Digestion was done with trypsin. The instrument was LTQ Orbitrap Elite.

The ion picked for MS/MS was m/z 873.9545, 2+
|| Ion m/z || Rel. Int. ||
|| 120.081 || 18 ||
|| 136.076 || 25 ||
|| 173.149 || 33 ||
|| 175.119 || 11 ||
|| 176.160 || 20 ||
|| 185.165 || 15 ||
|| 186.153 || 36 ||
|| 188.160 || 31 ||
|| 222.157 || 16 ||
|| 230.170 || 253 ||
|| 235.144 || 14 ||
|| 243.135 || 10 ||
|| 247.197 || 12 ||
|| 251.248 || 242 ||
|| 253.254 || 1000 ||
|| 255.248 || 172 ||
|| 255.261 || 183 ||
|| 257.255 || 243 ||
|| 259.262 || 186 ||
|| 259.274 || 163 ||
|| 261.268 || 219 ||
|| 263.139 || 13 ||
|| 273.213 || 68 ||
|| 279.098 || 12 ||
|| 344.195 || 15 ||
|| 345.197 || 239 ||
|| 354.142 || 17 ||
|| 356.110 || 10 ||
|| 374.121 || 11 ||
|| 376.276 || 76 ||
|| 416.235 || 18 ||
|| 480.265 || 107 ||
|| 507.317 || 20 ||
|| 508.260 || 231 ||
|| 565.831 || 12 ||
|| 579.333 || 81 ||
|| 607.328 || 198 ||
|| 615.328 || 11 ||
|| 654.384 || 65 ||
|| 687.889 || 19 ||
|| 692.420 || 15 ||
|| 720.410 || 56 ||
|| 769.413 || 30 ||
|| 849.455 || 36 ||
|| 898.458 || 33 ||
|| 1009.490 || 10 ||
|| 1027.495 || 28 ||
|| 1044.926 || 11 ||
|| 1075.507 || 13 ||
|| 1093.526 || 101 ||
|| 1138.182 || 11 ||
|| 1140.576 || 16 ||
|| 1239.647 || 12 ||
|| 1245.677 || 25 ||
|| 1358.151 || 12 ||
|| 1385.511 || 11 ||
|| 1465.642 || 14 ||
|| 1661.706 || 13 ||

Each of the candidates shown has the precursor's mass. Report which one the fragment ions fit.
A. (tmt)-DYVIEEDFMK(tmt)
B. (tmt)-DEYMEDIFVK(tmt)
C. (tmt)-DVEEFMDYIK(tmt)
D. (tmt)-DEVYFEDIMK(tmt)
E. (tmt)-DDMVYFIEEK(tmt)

A

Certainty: confident
Fragment matches:
F immonium 120.081
Y immonium 136.076
whole tag 230.170
b1 345.197
EED-H2O internal 356.110
EED internal 374.121
y1 376.276
a2 480.265
y2 507.317
b2 508.260
a3 579.333
b3 607.328
y3 654.384
a4 692.420
b4 720.410
y4 769.413
b5 849.455
y5 898.458
y6-H2O 1009.490
y6 1027.495
b7-H2O 1075.507
b7 1093.526
y7 1140.576
y8 1239.647